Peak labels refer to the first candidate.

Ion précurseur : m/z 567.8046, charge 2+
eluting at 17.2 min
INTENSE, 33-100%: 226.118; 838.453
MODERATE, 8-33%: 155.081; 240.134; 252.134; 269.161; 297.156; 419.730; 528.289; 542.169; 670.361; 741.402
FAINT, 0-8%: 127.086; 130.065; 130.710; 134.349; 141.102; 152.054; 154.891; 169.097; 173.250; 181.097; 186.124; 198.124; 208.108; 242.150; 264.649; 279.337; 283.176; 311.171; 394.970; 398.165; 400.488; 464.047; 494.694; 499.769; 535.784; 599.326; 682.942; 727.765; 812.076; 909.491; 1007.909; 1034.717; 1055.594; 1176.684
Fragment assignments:
* 838.453 = y10
* 226.118 = b3
* 528.289 = y6
* 269.161 = a4
* 419.730 = y10++
* 670.361 = y8
* 240.134 = internal PAA
* 155.081 = b2
* 741.402 = y9
* 297.156 = b4
* 599.326 = y7
* 909.491 = y11
* 311.171 = internal AAPA
* 208.108 = b3-H2O
* 169.097 = internal PA
* 141.102 = internal PA-CO
* 127.086 = a2
* 198.124 = a3
Rank 1: GPAAPAAAPAGGAR
Conf.: 99%
Molecular formula: C48H79N17O15 | Precursor mass error: +0.4 ppm | Bond coverage: 7 of 13 | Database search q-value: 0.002

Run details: The sample material stems from Candidatus Thiodictyon syntrophicum str. Cad16. Digestion enzyme: trypsin. Fragmentation: HCD; instrument: Q Exactive.